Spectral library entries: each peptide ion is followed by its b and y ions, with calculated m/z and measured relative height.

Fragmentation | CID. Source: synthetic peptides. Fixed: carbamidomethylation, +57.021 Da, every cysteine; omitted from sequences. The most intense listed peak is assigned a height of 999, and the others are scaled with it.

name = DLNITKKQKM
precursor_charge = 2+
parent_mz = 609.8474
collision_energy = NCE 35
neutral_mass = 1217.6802
Mass;Abundance;ion
229.118;134;b2
278.153;77;y2
343.161;63;b3
343.198;63;b6^2
382.228;88;y6^2
406.212;78;y3
407.245;201;b7^2
438.770;117;y7^2
456.245;155;b4
471.274;105;b8^2
495.792;440;y8^2
535.322;999;b9^2
552.334;456;y9^2
557.293;193;b5
662.402;123;y5
685.388;117;b6
763.449;393;y6
813.483;144;b7
876.534;100;y7
941.541;86;b8
990.576;183;y8
1069.636;480;b9
1103.661;5;y9

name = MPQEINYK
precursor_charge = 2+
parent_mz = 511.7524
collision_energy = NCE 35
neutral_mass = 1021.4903
Mass;Abundance;ion
147.113;2;y1
229.101;27;b2
269.155;1;y4^2
310.176;33;y2
357.159;29;b3
397.706;91;y6^2
424.219;61;y3
446.232;999;y7^2
486.202;32;b4
537.303;59;y4
599.286;20;b5
666.346;110;y5
713.329;23;b6
794.404;204;y6
876.392;22;b7
891.457;274;y7

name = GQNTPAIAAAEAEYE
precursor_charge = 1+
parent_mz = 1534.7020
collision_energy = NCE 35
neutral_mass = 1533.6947
Mass;Abundance;ion
498.231;12;b5
511.203;6;y4
569.268;16;b6
640.246;14;y5
682.352;104;b7
711.283;36;y6
753.389;118;b8
782.320;37;y7
824.426;430;b9
853.357;164;y8
895.463;226;b10
966.441;94;y9
1024.506;363;b11
1037.479;8;y10
1095.543;340;b12
1134.531;657;y11
1224.585;765;b13
1235.579;91;y12
1349.622;68;y13
1387.649;999;b14
1477.681;16;y14

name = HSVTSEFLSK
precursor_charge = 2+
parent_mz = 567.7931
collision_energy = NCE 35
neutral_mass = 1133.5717
Mass;Abundance;ion
225.098;370;b2
234.145;194;y2
312.174;4;y5^2
321.148;1;b6^2
324.167;85;b3
347.229;73;y3
394.682;13;b7^2
406.213;4;y7^2
425.214;33;b4
451.224;16;b8^2
455.748;4;y8^2
494.297;344;y4
494.740;344;b9^2
499.264;1;y9^2
512.246;19;b5
623.340;194;y5
641.289;165;b6
710.372;153;y6
788.357;198;b7
811.420;593;y7
901.441;260;b8
910.488;999;y8
988.473;138;b9
997.520;919;y9

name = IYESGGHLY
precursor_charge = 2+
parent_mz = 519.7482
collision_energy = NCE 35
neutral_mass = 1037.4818
Mass;Abundance;ion
182.081;62;y1
245.126;2;y4^2
277.155;434;b2
295.165;30;y2
317.153;1;y6^2
372.669;16;b7^2
381.674;15;y7^2
406.197;159;b3
429.211;96;b8^2
432.224;13;y3
463.206;39;y8^2
489.246;52;y4
493.229;75;b4
546.267;123;y5
550.251;13;b5
607.272;7;b6
633.299;408;y6
744.331;139;b7
762.342;999;y7
857.415;62;b8
925.405;112;y8

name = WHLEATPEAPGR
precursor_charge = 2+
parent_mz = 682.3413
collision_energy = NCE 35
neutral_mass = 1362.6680
Mass;Abundance;ion
232.140;1;y2
313.666;2;y6^2
324.146;575;b2
329.193;97;y3
364.190;5;y7^2
400.230;156;y4
418.208;5;b7^2
437.230;286;b3
464.230;10;y9^2
518.248;8;b9^2
520.772;6;y10^2
529.273;17;y5
566.272;127;b4
589.302;245;y11^2
595.285;6;b11^2
626.326;530;y6
637.309;210;b5
727.373;294;y7
738.357;300;b6
798.410;247;y8
835.410;12;b7
927.453;447;y9
964.452;88;b8
1035.489;126;b9
1040.537;999;y10
1132.542;3;b10
1177.596;3;y11
1189.564;12;b11

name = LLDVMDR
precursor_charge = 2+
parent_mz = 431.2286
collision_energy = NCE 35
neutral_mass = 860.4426
Mass;Abundance;ion
175.119;42;y1
227.175;270;b2
290.146;22;y2
318.145;19;y5^2
342.202;99;b3
374.687;18;y6^2
421.186;193;y3
441.271;26;b4
520.255;100;y4
572.311;15;b5
635.282;999;y5
687.338;22;b6
748.366;51;y6

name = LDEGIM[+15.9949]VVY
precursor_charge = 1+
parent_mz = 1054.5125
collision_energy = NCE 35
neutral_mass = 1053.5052
Mass;Abundance;ion
358.161;2;b3
380.218;2;y3
415.182;18;b4
527.253;77;y4
528.266;175;b5
640.337;7;y5
675.302;90;b6
697.359;11;y6
774.370;422;b7
826.401;80;y7
873.439;999;b8
941.428;4;y8